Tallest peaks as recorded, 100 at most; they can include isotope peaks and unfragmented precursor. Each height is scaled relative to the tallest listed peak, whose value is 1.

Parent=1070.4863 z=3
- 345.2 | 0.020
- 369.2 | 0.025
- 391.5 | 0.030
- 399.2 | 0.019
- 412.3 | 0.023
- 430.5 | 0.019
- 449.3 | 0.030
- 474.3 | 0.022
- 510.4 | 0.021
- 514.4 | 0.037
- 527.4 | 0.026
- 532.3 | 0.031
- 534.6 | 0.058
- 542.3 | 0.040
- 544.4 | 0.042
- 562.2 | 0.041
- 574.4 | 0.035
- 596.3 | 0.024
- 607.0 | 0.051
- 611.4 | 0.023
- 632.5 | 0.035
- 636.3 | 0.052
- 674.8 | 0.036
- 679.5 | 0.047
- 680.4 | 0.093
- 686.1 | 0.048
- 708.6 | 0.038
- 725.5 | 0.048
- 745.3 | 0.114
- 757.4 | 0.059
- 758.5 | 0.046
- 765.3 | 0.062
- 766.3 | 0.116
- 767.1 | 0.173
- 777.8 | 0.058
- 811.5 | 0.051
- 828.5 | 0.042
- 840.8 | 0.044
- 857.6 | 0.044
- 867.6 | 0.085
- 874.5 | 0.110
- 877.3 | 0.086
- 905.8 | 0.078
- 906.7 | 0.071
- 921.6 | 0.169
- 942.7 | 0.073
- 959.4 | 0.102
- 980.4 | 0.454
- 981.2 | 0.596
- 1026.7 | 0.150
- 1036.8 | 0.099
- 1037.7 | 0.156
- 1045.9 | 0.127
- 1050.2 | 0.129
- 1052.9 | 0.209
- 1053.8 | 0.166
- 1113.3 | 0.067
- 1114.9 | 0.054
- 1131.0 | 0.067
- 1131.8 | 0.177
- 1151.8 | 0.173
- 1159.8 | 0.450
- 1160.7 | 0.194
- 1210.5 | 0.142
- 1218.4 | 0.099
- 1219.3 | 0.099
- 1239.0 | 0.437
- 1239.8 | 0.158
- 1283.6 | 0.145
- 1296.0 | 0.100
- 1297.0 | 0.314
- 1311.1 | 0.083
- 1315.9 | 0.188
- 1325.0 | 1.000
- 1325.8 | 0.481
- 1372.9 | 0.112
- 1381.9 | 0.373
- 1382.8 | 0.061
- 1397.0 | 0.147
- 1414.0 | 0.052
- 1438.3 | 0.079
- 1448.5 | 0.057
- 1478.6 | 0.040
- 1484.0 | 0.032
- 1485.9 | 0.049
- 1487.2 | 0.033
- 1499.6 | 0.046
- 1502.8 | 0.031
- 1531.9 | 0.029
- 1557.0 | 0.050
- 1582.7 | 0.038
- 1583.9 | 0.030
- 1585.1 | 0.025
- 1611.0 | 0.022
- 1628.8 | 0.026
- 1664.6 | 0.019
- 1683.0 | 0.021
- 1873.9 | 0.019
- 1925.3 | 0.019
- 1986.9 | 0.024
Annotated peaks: 514.4 is y3, 611.4 is y9++, 766.3 is y11++, 867.6 is y13++, 980.4 is y15++, 1131.0 is y18++, 1159.8 is y19++, 1210.5 is y20++, 1239.0 is y21++, 1296.0 is y22++, 1325.0 is y23++, 449.3 is b4, 562.2 is b5, 921.6 is b18++, 1628.8 is y12-H2O, 544.4 is b5-H2O, 874.5 is y6 or b9-H2O, 1036.8 is y16++ or y27+++, 1315.9 is y23-H2O++ or y23-NH3++
Putative peptide: TSFLIGDGTGMGLPESDYFAFEAC[Carbamidomethyl]EYR[Label:13C(6)15N(4)]R[Label:13C(6)15N(4)]
Confidence: near certain
Also possible: -
Chemical formula: C129[13C]12H205N27[15N]8O46S2
Calculated monoisotopic mass: 3208.4385 Da
Explained intensity: 34%
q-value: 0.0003
Protein match: UDP-N-acetylmuramate--L-alanine ligase (murC, A6QHS3)
Position in protein: 129-156

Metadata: Taxonomy: Staphylococcus aureus subsp. aureus str. Newman. Experimental condition: strain: Newman; material: cells; medium: chemically defined medium without methionine; treatment: methionine addition after methionine deprivation; dose: 10 mM methionine. The sample was digested using trypsin. Fragment m/z values are accurate only to about 0.5.